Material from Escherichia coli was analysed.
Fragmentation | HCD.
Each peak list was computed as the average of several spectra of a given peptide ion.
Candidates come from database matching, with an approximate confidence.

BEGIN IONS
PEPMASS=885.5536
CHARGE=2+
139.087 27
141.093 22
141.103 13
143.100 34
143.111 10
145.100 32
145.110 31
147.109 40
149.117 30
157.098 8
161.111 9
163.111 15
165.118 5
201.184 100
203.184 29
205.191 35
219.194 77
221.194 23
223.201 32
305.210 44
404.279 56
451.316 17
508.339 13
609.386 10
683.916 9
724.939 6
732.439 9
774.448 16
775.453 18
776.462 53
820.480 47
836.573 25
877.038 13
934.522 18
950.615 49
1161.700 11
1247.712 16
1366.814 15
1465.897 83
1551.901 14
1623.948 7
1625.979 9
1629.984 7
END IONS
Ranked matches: {"[+304.2054]-VK[+304.2054]NPNTGK[+304.2054]": "99%"}
Molecular formula: C57[13C]21H136N21[15N]3O21 | Monoisotopic mass: 1769.0927 Da | Matched intensity: 29% | Source protein: Isocitrate dehydrogenase [NADP] (icd, P08200) | Residues: 266-273 | Stretches of unproven order: P4-N5
Annotation: 305.210 is intact tag; 404.279 is b1; 451.316 is y1; 508.339 is y2; 609.386 is y3; 683.916 is y7++; 820.480 is y5; 836.573 is b2; 877.038 is precursor-NH3++; 934.522 is y6; 950.615 is b3; 1161.700 is b5; 1366.814 is y7